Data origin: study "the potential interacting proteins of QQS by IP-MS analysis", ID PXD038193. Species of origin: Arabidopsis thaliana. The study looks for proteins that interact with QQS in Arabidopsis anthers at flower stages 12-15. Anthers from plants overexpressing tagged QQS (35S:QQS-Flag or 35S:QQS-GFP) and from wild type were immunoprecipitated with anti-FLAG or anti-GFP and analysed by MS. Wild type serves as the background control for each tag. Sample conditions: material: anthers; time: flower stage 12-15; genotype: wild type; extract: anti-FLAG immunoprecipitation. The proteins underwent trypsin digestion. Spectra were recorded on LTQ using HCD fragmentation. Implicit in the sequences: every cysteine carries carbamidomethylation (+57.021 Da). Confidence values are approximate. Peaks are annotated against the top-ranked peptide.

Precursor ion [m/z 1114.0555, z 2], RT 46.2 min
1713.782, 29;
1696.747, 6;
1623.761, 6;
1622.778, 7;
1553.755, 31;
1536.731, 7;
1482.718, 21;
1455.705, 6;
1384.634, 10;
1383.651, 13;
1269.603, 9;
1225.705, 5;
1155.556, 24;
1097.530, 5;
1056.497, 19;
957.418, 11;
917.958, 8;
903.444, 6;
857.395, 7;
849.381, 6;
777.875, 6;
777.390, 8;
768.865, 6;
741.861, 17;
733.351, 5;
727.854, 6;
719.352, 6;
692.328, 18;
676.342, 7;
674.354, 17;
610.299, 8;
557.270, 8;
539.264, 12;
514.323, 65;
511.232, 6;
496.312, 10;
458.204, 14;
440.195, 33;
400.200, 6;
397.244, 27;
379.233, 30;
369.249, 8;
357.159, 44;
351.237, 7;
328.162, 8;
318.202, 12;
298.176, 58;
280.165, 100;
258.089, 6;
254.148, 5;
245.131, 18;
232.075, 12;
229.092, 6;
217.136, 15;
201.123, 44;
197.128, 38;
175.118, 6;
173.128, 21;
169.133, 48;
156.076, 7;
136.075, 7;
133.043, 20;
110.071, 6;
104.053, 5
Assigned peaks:
  318.202 y3 +TVV
  514.323 y5 +PV
  674.354 y6 +C
  245.131 b2 +MI
  957.418 b9
  1056.497 b10 +V
  1155.556 b11 +V
  1269.603 b12 +N
  1383.651 b13 +N
  692.328 b13++
  1482.718 b14 +V
  741.861 b14++
  1553.755 b15 +A
  1713.782 b16 +C
  857.395 b16++
  496.312 y5-H2O
  917.958 y18-NH3++
  733.351 b14-NH3++
  1536.731 b15-NH3
  768.865 b15-NH3++
  1696.747 b16-NH3
  217.136 a2
  280.165 internal-PVT-H2O
  298.176 internal-PVT
  328.162 internal-VNN
  357.159 internal-CPV
  397.244 internal-PVTV
  458.204 internal-CPVT
  104.053 immonium M
  110.071 immonium H
  133.043 immonium C(cam)
Interpretation: MIMGSVSNHVVNNVACPVTVV [99%]
Molecular formula: C94H159N27O29S3; Precursor error: +0.2 ppm; Matched intensity: 62%; Backbone bonds with an ion: 10 of 20; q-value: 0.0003; Taxon: Arabidopsis thaliana; Neutral mass: 2226.096 Da; Specificity: one end was not made by the enzyme